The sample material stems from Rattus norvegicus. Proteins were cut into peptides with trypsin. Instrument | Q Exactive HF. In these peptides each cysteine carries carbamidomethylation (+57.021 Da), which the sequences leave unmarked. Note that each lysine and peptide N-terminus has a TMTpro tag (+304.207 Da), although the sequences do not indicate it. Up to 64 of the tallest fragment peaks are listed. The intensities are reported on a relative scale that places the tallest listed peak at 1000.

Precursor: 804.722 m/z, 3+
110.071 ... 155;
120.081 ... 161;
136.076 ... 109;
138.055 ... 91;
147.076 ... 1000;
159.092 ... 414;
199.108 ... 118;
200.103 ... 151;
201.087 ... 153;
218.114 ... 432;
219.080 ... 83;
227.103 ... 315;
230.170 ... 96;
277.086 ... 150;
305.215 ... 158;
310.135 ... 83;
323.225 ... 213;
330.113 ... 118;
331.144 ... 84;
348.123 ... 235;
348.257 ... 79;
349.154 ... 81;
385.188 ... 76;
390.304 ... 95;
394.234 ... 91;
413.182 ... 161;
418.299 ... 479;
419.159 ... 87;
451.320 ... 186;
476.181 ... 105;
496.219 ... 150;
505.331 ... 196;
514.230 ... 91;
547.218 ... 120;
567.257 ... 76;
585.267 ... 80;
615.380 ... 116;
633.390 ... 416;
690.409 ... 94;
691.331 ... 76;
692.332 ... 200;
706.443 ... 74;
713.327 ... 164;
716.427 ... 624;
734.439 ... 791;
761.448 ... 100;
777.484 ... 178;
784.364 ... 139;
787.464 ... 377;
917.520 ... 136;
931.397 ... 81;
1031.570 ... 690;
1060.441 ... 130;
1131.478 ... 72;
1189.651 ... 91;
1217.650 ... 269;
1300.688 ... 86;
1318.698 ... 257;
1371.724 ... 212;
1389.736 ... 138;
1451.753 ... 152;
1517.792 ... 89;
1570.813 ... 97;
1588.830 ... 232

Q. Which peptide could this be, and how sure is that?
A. ISQTAPEWTAQAMEAQM(ox)AQ [0.90]; or ISQTAPEWTAQAM(ox)EAQMAQ [0.05]
The site of the modification is ambiguous.

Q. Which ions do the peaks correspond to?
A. 147.076 is y1, 218.114 is y2, 418.299 is b1, 505.331 is b2, 633.390 is b3, 734.439 is b4, 1031.570 is b7, 1217.650 is b8, 1318.698 is b9, 1389.736 is b10, 1517.792 is b11, 1588.830 is b12, 200.103 is y2-H2O, 201.087 is y2-NH3, 348.123 is y3-NH3, 476.181 is y4-NH3, 547.218 is y5-NH3, 615.380 is b3-H2O, 716.427 is b4-H2O, 787.464 is b5-H2O, 1300.688 is b9-H2O, 1371.724 is b10-H2O, 1570.813 is b12-H2O, 390.304 is a1, 706.443 is a4, 1189.651 is a8, 199.108 is PE-CO internal, 219.080 is M(ox)A internal, 227.103 is PE internal, 331.144 is QAM internal, 413.182 is PEW internal, 514.230 is PEWT internal, 585.267 is PEWTA internal, 713.327 is PEWTAQ internal, 159.092 is Imm-W, 305.215 is tag ion

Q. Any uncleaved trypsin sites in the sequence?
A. Count: 0.

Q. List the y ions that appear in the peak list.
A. y1 and y2.

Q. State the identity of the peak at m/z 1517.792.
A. Identity of m/z 1517.792: b11 - the first 11 residues (ISQTAPEWTAQ), charge 1+.